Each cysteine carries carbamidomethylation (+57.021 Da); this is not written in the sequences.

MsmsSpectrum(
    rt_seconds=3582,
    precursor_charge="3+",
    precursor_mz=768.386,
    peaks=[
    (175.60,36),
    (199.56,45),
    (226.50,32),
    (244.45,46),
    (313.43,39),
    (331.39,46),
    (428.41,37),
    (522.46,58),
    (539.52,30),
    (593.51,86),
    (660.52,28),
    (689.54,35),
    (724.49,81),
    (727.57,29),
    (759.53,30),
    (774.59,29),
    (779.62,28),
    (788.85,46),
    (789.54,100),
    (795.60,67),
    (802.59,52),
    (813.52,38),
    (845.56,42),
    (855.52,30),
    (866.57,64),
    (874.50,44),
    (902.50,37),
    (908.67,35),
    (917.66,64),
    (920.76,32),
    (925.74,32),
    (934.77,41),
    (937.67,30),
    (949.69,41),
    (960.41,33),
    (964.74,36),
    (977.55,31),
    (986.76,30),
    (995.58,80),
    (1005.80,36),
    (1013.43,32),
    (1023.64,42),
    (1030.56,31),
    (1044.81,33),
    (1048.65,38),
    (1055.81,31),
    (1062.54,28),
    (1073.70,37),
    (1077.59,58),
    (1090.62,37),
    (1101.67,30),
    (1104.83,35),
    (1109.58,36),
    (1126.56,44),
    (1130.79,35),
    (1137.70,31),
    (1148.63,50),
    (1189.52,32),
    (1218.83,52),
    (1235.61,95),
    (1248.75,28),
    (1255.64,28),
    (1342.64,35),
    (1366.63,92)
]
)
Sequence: ILNESGLPIMSACDLEDAARK (confidence 90%)
Chemical formula: C96H163N27O34S2
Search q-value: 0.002
Order not shown by the fragments: I1-G6, P8-I9, C13-D14, E16-K21
Explained peaks: 1235.61 = y11, 1366.63 = y12, 917.66 = y17++ or y8, 1077.59 = y9, 802.59 = y7, 1148.63 = y10, 788.85 = y14++, 845.56 = y15++, 689.54 = y6, 937.67 = b9, 727.57 = b7

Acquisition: The material is from Pogona vitticeps. The protease here was trypsin. Instrument used: Orbitrap Fusion Lumos. Fragment masses are of low resolution, good to about 0.5 m/z.